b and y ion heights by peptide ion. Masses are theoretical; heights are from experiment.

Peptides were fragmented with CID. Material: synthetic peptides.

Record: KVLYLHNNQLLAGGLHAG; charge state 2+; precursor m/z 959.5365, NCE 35
284.135 5 y3+
341.255 3 b3+
397.219 2 y4+
454.241 5 y5+
504.318 5 b4+
511.262 15 y6+
582.299 19 y7+
612.348 2 b10++
617.402 11 b5+
651.339 5 y13++
668.890 1 b11++
695.383 15 y8+
704.409 2 b12++
707.881 4 y14++
754.461 14 b6+
761.430 7 b14++
789.413 9 y15++
808.468 14 y9+
817.972 6 b15++
845.955 11 y16++
868.504 9 b7+
886.502 78 b16++
895.489 16 y17++
922.021 100 b17++
936.526 5 y10+
982.547 3 b8+
1050.569 10 y11+
1110.605 8 b9+
1164.612 20 y12+
1223.690 13 b10+
1301.671 32 y13+
1336.774 22 b11+
1407.811 23 b12+
1414.755 11 y14+
1464.832 5 b13+
1521.854 3 b14+
1577.818 4 y15+
1634.938 16 b15+
1690.902 1 y16+

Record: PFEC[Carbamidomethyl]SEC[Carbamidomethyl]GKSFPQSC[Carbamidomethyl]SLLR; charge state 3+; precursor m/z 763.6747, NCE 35
245.128 6 b2+
288.203 2 y2+
368.195 1 y6++
374.171 7 b3+
401.287 1 y3+
432.224 1 y7++
480.750 33 y8++
488.319 4 y4+
534.202 6 b4+
548.215 2 b9++
554.284 7 y9++
591.731 4 b10++
597.800 2 y10++
621.234 5 b5+
648.350 10 y5+
661.848 6 y11++
665.266 14 b11++
690.359 9 y12++
713.792 5 b12++
735.382 39 y6+
750.276 10 b6+
770.374 4 y13++
777.821 1 b13++
821.337 4 b14++
834.895 10 y14++
863.440 14 y7+
878.411 20 y15++
910.307 6 b7+
944.869 4 b16++
958.427 60 y16++
960.493 69 y8+
967.328 5 b8+
1022.948 100 y17++
1057.953 4 b18++
1095.423 8 b9+
1096.482 32 y18++
1107.562 7 y9+
1182.455 3 b10+
1194.594 10 y10+
1322.688 1 y11+
1329.524 13 b11+
1379.710 3 y12+
1641.667 1 b14+

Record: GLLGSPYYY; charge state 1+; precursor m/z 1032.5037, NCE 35
341.218 1 b4+
345.145 10 y2+
428.250 1 b5+
508.208 1 y3+
525.303 1 b6+
605.261 100 y4+
688.366 10 b7+
692.293 9 y5+
749.314 9 y6+
851.430 42 b8+
862.398 20 y7+
975.482 1 y8+

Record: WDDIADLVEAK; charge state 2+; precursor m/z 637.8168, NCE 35
218.150 8 y2+
280.176 1 y5++
302.114 15 b2+
347.193 20 y3+
373.208 1 y7++
417.140 22 b3+
429.750 1 y8++
446.261 20 y4+
487.264 1 y9++
530.225 19 b4+
544.777 1 y10++
559.345 17 y5+
601.262 9 b5+
674.372 31 y6+
716.289 5 b6+
745.409 100 y7+
829.373 6 b7+
858.493 21 y8+
928.441 9 b8+
973.520 64 y9+
1057.484 6 b9+
1088.547 12 y10+
1128.521 3 b10+

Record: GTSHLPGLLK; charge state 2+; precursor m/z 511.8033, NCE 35
147.113 3 y1+
159.076 1 b2+
246.108 1 b3+
260.197 11 y2+
297.156 1 b6++
325.666 1 b7++
373.281 4 y3+
382.208 3 b8++
383.167 13 b4+
389.253 82 y7++
430.302 7 y4+
432.769 87 y8++
438.751 2 b9++
483.293 8 y9++
496.251 59 b5+
527.355 100 y5+
593.304 2 b6+
640.439 52 y6+
650.326 2 b7+
763.410 22 b8+
777.498 14 y7+
864.530 8 y8+
876.494 31 b9+

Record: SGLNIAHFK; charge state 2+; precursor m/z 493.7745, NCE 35
145.061 1 b2+
147.113 5 y1+
258.145 22 b3+
294.181 62 y2+
308.184 1 y5++
347.188 1 b7++
365.206 14 y6++
372.188 27 b4+
421.748 77 y7++
431.240 38 y3+
450.259 39 y8++
485.272 90 b5+
502.277 91 y4+
556.309 7 b6+
615.361 55 y5+
693.368 49 b7+
729.404 100 y6+
840.436 21 b8+
842.488 8 y7+
899.510 1 y8+

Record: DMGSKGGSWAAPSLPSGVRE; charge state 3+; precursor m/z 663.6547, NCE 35
202.119 1 y3++
247.075 1 b2+
260.115 1 b5++
274.145 1 y5++
304.096 6 b3+
304.162 6 y2+
317.137 1 b7++
322.672 9 y6++
379.214 2 y7++
391.128 2 b4+
403.230 1 y3+
453.692 2 b9++
460.251 4 y4+
471.256 99 y9++
489.211 19 b10++
506.775 16 y10++
519.223 4 b5+
524.729 38 b11++
542.293 2 y11++
547.283 3 y5+
573.256 5 b12++
616.772 6 b13++
633.266 2 b7+
635.333 7 y12++
644.336 100 y6+
673.314 20 b14++
707.360 1 y14++
720.298 1 b8+
721.840 2 b15++
757.420 6 y7+
765.356 3 b16++
843.401 14 b18++
843.434 14 y17++
844.452 12 y8+
871.945 9 y18++
906.377 2 b9+
921.452 12 b19++
937.465 2 y19++
941.505 52 y9+
977.415 8 b10+
1012.542 4 y10+
1048.452 45 b11+
1083.579 1 y11+
1145.504 1 b12+
1232.536 1 b13+
1269.659 1 y12+
1345.620 2 b14+

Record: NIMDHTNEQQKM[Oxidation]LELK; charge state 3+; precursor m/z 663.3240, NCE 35
195.123 1 y3++
228.134 3 b2+
260.197 8 y2+
306.134 1 b5++
325.183 1 y5++
359.175 2 b3+
389.231 1 y6++
389.239 1 y3+
453.260 1 y7++
474.202 1 b4+
478.201 1 b8++
502.324 1 y4+
517.289 2 y8++
542.230 1 b9++
581.810 5 y9++
606.259 1 b10++
611.261 2 b5+
638.832 1 y10++
649.359 3 y5+
670.307 1 b11++
689.356 5 y11++
712.308 1 b6+
743.824 1 b12++
757.885 18 y12++
777.454 2 y6+
800.366 2 b13++
815.399 23 y13++
826.351 1 b7+
864.888 21 b14++
880.919 100 y14++
905.512 1 y7+
921.430 4 b15++
937.461 1 y15++
955.394 4 b8+
1033.571 1 y8+
1083.452 2 b9+
1162.614 1 y9+
1211.511 3 b10+
1276.657 1 y10+
1339.606 1 b11+
1377.704 1 y11+
1486.641 1 b12+

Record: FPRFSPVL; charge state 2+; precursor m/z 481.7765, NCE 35
231.170 1 y2+
245.128 1 b2+
274.653 1 b4++
318.169 1 b5++
328.223 7 y3+
366.695 46 b6++
401.230 2 b3+
408.242 4 y7++
415.255 1 y4+
416.229 100 b7++
548.298 1 b4+
562.324 1 y5+
635.330 13 b5+
718.425 1 y6+
732.383 1 b6+
815.477 1 y7+
831.451 44 b7+

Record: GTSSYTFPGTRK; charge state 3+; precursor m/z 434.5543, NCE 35
147.113 1 y1+
159.076 11 b2+
231.145 1 y4++
246.108 1 b3+
279.672 11 y5++
303.214 1 y2+
333.140 2 b4+
353.206 2 y6++
403.730 9 y7++
404.262 9 y3+
461.283 2 y4+
485.261 13 y8++
496.204 1 b5+
528.777 11 y9++
558.336 7 y5+
572.293 100 y10++
578.275 1 b11++
597.251 1 b6+
622.817 1 y11++
705.404 1 y6+
744.320 1 b7+

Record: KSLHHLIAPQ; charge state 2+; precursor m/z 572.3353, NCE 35
216.134 1 b2+
244.129 52 y2+
302.172 1 b5++
315.166 35 y3+
329.218 2 b3+
408.230 2 y7++
415.256 3 b7++
428.250 3 y4+
450.774 12 b8++
464.772 1 y8++
466.277 15 b4+
499.301 13 b9++
508.288 7 y9++
541.334 22 y5+
603.336 8 b5+
678.393 12 y6+
716.420 12 b6+
815.452 5 y7+
829.504 66 b7+
900.541 100 b8+
928.536 2 y8+
997.594 3 b9+
1015.568 5 y9+

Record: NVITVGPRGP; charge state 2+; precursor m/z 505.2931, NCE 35
173.092 3 y2+
214.119 27 b2+
291.672 1 y6++
327.203 28 b3+
329.193 1 y3+
342.195 1 y7++
398.737 10 y8++
419.251 1 b8++
426.246 35 y4+
428.250 23 b4+
448.272 7 y9++
483.267 100 y5+
527.319 12 b5+
582.336 20 y6+
584.340 17 b6+
681.393 1 b7+
683.383 50 y7+
796.468 57 y8+
837.494 5 b8+
894.516 3 b9+
895.536 1 y9+

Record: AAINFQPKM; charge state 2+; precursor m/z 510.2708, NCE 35
143.081 1 b2+
150.058 2 y1+
252.136 1 y4++
256.166 12 b3+
278.153 6 y2+
370.208 10 b4+
375.206 100 y3+
382.692 2 y6++
435.745 9 b8++
439.234 71 y7++
474.752 5 y8++
503.265 12 y4+
517.277 7 b5+
645.336 57 b6+
650.333 32 y5+
742.388 5 b7+
764.376 69 y6+
870.483 14 b8+
877.460 23 y7+
948.497 1 y8+